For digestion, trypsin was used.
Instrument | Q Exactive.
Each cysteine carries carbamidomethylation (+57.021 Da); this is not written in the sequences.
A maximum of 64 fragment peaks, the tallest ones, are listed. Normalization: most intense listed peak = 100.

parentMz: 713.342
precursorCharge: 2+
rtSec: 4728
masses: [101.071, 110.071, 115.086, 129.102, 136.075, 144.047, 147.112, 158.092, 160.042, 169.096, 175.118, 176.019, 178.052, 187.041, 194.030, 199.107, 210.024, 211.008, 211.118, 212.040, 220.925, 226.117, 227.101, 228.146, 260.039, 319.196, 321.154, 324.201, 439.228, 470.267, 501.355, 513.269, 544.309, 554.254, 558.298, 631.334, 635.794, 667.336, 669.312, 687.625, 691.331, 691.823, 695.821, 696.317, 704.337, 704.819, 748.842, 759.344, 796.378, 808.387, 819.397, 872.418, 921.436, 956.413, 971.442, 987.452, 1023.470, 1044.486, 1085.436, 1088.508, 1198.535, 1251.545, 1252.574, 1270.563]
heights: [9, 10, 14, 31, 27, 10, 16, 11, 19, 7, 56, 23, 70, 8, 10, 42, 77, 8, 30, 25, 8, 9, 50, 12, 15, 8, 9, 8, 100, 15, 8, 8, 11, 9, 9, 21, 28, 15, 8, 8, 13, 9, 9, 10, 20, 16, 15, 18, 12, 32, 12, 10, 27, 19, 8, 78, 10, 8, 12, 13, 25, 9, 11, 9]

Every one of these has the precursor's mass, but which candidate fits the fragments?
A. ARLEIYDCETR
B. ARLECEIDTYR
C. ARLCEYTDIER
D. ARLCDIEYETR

B
Looking at matched b and y ions, we get 7 for A, 15 for B, 6 for C and 5 for D.

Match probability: 0.99
Interpreted peaks: 439.23 y3; 987.45 b8; 175.12 y1; 211.12 b2-NH3; 136.08 Y immonium; 1198.54 y9; 704.34 prec-H2O(2+); 956.41 y7; 759.34 b6; 704.82 prec-NH3(2+); 667.34 y5; 470.27 b4; 1088.51 b9; 796.38 y6; 228.15 b2; 1085.44 y8; 158.09 y1-NH3; 872.42 b7; 554.25 y4; 321.15 y2-NH3; 1251.55 b10; 669.31 y10-NH3(2+); 324.20 b3-NH3